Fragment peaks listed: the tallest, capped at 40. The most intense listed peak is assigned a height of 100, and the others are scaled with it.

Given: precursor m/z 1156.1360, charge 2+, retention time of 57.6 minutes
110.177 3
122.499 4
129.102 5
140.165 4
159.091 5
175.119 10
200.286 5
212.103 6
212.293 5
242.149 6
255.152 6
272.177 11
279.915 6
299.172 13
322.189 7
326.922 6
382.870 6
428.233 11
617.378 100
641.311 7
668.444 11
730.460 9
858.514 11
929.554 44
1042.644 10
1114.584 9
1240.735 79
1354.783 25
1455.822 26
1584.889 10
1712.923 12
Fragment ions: 175.119 = y1 | 322.189 = y2 | 617.378 = y5 | 730.460 = y6 | 858.514 = y7 | 929.554 = y8 | 1042.644 = y9 | 1240.735 = y11 | 1354.783 = y12 | 1455.822 = y13 | 1584.889 = y14 | 1712.923 = y15 | 428.233 = b3 | 272.177 = a2 | 212.103 = internal NP | 242.149 = internal IQ | 299.172 = internal IQG | 159.091 = imm W
Suggested sequence: WIQGLQETNPTLAQIPVVFR picked at isotope +1, probability 90%
Mods: none
Chemical formula: C107H168N28O29
Calculated monoisotopic mass: 2309.2532 Da
Intensity explained: 84%
Backbone bonds with an ion: 13 of 19
Protein: Evolutionarily conserved signaling intermediate in Toll pathway, mitochondrial (ECSIT, Q9BQ95)
Location: 373-392
Taxon: Homo sapiens
Measured neutral mass: 2310.257 Da (M+1 peak)
Order taken from the database: W1-Q3, G4-L5, P10-T11, P16-V18

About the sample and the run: The biological material was derived from Homo sapiens. Digestion was done with trypsin. Peptides were fragmented with HCD.